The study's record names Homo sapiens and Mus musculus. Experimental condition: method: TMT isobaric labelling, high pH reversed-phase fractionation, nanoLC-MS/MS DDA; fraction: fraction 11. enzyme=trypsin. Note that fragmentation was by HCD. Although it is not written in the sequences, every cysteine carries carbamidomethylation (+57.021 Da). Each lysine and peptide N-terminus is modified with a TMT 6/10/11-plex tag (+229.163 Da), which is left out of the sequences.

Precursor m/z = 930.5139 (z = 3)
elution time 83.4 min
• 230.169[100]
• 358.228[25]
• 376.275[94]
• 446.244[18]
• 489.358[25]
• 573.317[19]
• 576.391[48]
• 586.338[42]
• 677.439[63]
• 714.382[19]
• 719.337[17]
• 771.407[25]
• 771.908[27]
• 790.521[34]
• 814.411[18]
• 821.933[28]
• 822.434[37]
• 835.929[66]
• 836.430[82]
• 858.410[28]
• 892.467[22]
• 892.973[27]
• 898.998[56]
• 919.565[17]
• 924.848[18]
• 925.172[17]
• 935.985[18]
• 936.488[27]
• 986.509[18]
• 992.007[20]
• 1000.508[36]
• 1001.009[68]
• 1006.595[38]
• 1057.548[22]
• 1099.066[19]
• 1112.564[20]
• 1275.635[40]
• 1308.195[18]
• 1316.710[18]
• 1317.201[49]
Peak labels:
  376.275 y1+ +K
  489.358 y2+ +I
  576.391 y3+ +S
  677.439 y4+ +T
  790.521 y5+ +I
  919.565 y6+ +E
  1006.595 y7+ +S
  446.244 b2+ +SE
  719.337 b5+ +SGE
  714.382 b11++
  771.407 b12++ +N
  835.929 b13++ +E
  892.467 b14++ +I
  935.985 b15++ +S
  1000.508 b16++ +E
  858.410 b6-NH3+
  1099.066 b18-NH3++
  230.169 intact tag
  771.908 b12++ 13C
  836.430 b13++ 13C
  892.973 b14++ 13C
  936.488 b15++ 13C
  1001.009 b16++ 13C
Call: SESGERPQITINEISEITSIK
P(correct): 0.99
Elemental formula: C114[13C]8H207N29[15N]2O42; Theoretical neutral mass: 2788.5224 Da; Intensity explained: 66%; Bond coverage: 12 of 20; Order taken from the database: S1-E2, S3-E5, R6-I11